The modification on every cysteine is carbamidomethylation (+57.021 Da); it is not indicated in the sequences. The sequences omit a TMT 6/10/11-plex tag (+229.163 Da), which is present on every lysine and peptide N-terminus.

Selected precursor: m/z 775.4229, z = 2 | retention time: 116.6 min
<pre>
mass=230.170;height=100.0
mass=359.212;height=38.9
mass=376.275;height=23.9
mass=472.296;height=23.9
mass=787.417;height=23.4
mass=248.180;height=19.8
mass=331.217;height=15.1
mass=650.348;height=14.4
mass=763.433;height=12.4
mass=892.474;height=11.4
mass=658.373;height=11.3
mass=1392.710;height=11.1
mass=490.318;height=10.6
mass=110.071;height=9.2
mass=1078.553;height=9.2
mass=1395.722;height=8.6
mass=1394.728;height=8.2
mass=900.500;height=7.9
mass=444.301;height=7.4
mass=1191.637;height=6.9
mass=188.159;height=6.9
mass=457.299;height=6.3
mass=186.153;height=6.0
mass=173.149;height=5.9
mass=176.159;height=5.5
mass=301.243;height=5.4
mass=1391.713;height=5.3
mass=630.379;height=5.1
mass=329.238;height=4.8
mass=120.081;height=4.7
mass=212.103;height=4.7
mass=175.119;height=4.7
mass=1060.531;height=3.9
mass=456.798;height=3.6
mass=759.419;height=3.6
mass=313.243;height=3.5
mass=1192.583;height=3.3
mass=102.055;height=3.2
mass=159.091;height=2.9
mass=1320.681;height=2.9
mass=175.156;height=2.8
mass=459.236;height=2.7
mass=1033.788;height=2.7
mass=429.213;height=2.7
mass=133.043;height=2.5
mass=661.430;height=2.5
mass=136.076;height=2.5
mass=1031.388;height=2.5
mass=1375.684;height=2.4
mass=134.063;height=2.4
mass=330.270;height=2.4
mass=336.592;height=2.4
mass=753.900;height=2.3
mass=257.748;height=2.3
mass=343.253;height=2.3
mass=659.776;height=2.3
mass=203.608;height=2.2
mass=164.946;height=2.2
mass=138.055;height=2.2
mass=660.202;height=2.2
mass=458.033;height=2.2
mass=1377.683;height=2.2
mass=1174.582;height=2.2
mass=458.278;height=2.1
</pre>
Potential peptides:
- ELWELCNK - 99%
Modified residues: only the fixed ones
Molecular formula: C64[13C]8H114N14[15N]2O19S
Theoretical neutral mass: 1548.8376 Da
Matched intensity: 66%
Cleavages seen: 7 of 7
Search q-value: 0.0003
From protein: Palmitoyltransferase ZDHHC21 (Zdhhc21, Q9D270)
Protein's organism: Mus musculus
Precursor neutral mass: 1548.831 Da
Identified fragments:
376.275,y1
490.318,y2
650.348,y3
763.433,y4
892.474,y5
1078.553,y6
1191.637,y7
359.212,b1
472.296,b2
658.373,b3
787.417,b4
900.500,b5
1060.531,b6
1174.582,b7
331.217,a1
444.301,a2
630.379,a3
759.419,a4
429.213,int LWE
102.055,imm E
133.043,imm C(cam)
159.091,imm W
230.170,intact tag

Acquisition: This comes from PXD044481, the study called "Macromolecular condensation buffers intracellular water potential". The sample comes from Mus musculus. Sample conditions: material: primary lung fibroblasts; tmt channels: control, hypoosmotic, hyperosmotic, low temperature, high temperature (duplicates) mixed in one run. The protein sample was treated with trypsin for digestion. Setup: Q Exactive, HCD.